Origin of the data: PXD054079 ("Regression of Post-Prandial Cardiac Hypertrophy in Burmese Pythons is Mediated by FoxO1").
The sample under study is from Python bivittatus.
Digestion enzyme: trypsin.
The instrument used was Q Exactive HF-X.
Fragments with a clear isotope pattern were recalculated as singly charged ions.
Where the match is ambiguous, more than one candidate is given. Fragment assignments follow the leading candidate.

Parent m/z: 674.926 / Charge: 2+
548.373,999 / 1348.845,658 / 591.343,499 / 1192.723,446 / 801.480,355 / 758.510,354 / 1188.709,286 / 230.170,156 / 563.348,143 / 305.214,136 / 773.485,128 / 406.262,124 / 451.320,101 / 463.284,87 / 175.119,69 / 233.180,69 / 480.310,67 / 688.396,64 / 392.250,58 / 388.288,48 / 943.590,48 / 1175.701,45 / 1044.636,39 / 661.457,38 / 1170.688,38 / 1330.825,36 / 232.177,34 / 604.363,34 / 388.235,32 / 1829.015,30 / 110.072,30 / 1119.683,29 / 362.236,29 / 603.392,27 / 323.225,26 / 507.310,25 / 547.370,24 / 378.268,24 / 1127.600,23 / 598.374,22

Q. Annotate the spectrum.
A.
y2	548.373
precursor	1348.845
b3	591.343
b5	801.480
y4	758.510
a3	563.348
cleaved tag	305.214
a5	773.485
b1	406.262
y1	451.320
b2	463.284
b4	688.396
y6	943.590
y3	661.457
a1	378.268

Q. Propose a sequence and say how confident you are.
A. [+304.2071]-TGQPLPK[+304.2071]
Match probability: 0.99

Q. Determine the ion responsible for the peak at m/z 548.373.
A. It is y2 at m/z 548.373: the last 2 residues (PK), charge 1+.

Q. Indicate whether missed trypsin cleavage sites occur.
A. No, none.

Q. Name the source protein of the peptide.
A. Mitochondrial intermediate peptidase (MIPEP, A0A9F5IXN7), residues 444 to 450.